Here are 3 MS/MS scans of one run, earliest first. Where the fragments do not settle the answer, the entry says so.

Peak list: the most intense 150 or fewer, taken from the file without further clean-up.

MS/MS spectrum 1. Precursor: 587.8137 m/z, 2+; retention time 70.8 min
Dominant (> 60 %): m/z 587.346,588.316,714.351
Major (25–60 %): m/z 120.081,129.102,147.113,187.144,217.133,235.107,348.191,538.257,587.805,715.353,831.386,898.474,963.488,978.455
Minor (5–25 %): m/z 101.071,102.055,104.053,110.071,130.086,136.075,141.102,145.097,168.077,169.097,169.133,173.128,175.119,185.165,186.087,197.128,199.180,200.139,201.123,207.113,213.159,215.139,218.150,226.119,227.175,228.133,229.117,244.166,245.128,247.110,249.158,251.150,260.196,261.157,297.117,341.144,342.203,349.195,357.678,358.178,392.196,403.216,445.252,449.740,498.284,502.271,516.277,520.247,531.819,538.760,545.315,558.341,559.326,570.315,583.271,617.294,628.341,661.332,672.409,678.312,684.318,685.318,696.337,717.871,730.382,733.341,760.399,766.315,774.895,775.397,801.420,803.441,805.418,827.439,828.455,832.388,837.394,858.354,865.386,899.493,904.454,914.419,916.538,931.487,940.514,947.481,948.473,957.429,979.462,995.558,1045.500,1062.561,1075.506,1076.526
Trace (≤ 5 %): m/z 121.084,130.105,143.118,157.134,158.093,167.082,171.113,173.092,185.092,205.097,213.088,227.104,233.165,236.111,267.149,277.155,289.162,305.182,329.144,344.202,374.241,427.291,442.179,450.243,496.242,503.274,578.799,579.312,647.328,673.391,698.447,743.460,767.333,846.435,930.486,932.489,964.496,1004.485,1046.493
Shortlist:
* SFIIPDNVGGR (0.90)
Calculated mass: 1173.6142 Da; Source protein: Glucose-6-phosphate isomerase (pgi, A0A6N2VQ30); Order not fixed by the main ion series: S1-F2, N7-V8
Peak labels:
imm F: 120.081
imm F isotope: 121.084
y1-NH3: 158.093
y1: 175.119
a2: 207.113
b2: 235.107
b2 isotope: 236.111
y3: 289.162
DNV internal: 329.144
b3: 348.191
b3 isotope: 349.195
y7^2+: 357.678
y7^2+ isotope: 358.178
FII internal: 374.241
y5: 502.271
y5 isotope: 503.274
y6: 617.294
y7-H2O: 696.337
y7: 714.351
y7 isotope: 715.353
y8: 827.439
y9: 940.514
Likely co-fragmented peptide: VPFFTSYDAK (2+), giving y1 147.113, b2 197.128, y2 218.150, y4 496.242, y5 583.271, y6 684.318, y7 831.386, b8 957.429, y8 978.455, y9 1075.506

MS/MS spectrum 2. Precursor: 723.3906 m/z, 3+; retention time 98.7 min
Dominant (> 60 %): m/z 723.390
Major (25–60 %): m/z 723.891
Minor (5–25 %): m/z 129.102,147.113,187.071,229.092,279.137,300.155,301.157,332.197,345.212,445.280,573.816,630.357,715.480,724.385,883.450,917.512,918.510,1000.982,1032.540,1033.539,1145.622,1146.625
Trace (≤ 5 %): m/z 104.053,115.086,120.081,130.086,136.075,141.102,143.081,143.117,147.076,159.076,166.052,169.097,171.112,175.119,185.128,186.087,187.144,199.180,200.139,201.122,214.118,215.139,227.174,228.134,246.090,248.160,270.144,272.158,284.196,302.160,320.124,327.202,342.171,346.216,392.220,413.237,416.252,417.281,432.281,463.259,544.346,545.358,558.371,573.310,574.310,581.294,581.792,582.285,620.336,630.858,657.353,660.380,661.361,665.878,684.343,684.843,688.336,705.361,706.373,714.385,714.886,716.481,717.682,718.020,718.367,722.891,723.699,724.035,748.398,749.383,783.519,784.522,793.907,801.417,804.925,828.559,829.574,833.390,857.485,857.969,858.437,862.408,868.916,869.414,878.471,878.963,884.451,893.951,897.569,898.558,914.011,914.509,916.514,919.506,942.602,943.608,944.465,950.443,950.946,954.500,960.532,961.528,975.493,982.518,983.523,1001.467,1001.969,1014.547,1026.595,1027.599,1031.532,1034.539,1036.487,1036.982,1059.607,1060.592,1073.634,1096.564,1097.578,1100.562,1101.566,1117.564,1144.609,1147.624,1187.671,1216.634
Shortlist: unassigned

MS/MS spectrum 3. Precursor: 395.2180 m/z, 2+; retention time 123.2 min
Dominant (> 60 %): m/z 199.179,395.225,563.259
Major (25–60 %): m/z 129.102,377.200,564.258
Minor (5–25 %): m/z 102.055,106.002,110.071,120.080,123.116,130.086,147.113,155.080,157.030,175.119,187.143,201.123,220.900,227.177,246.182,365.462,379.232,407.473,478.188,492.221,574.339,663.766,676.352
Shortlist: no confident match

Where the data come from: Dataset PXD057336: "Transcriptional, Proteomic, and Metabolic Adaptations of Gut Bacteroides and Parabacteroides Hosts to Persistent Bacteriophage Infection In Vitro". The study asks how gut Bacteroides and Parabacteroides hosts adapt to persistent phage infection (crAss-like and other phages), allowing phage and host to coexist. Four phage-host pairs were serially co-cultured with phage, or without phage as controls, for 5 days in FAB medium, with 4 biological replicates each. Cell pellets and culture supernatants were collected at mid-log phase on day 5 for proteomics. Proteolysis was carried out with trypsin. Mass spectrometer: Orbitrap Exploris 480. Fragmentation method: HCD.